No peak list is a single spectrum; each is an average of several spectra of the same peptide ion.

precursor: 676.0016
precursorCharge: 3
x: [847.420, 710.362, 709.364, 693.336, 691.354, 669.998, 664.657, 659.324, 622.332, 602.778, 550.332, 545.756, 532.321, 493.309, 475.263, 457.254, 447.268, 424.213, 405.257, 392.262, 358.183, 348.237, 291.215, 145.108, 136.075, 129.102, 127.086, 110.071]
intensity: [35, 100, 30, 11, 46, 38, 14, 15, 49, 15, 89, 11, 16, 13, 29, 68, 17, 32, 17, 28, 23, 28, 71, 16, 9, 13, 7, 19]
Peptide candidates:
1) [+144.1021]-GSSVFSINNEHC[+57.0215]GTTK[+144.1021] 99%
Mods: an iTRAQ 4-plex tag on the N-terminus, carbamidomethylation on C12 and an iTRAQ 4-plex tag on K16
Elemental formula: C79[13C]6H136N24[15N]2O29S
Theoretical neutral mass: 2024.9829 Da
Intensity explained: 90%
Bonds covered: 11 of 15
Order not fixed by the main ion series: G1-V4, N9-E10
Peak assignments:
110.071: imm H
145.108: tag ion
291.215: y1
358.183: b3-18
392.262: y2
424.213: y6^2
447.268: a4
457.254: b4-18
475.263: b4
493.309: y3
532.321: y4-18
545.756: y8^2
550.332: y4
602.778: y9^2
622.332: b5
659.324: y10^2
669.998: parent-18^3
691.354: b6-18
693.336: y5-17
709.364: b6
710.362: y5
847.420: y6

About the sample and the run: The origin of the sample is Plasmodium falciparum. Frag. method: HCD.